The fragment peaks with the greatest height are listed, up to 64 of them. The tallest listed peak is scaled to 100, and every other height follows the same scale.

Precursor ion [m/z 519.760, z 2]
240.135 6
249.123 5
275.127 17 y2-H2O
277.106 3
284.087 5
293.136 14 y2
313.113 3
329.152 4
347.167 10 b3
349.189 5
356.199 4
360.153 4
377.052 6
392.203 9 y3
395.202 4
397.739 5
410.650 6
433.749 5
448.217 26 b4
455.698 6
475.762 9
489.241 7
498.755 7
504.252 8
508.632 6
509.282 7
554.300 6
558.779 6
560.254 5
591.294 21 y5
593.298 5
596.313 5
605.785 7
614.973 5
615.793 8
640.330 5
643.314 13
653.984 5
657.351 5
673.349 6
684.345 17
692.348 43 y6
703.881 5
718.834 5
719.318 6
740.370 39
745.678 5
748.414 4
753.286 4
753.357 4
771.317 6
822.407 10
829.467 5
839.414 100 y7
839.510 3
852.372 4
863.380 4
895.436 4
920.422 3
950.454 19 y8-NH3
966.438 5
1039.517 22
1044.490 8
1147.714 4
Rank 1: AQFTAQVHH, 0.98
PTMs: none | Formula: C46H67N15O13 | Explained intensity: 42% | Backbone bonds with an ion: 5 of 8 | Protein match: Mitochondrial import inner membrane translocase subunit Tim8 B (Timm8b, P62077) | Protein positions: 23-31 | Taxon: Mus musculus | Observed mass: 1037.505 Da | Cleavage: one end was not made by the enzyme | Order taken from the database: A1-Q2, A5-Q6

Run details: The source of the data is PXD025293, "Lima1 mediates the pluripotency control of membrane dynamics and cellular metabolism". The sample comes from Mus musculus. The study examines the role of Lima1 in mouse embryos and pluripotent stem cells, including its control by the naive pluripotency circuit and its function in membrane blebbing and mitochondrial energetics. This proteomics dataset identifies potential Lima1 interactors by proximity-dependent biotinylation followed by enrichment of biotinylated peptides. Sample details: treatment: proximity-dependent biotinylation of Lima1 interactors; extract: anti-biotin antibody enrichment of biotinylated peptides. Digestion protease: trypsin. Tandem mass spectra were obtained on timsTOF Pro. The software merged each recognised isotope cluster into one peak at charge 1.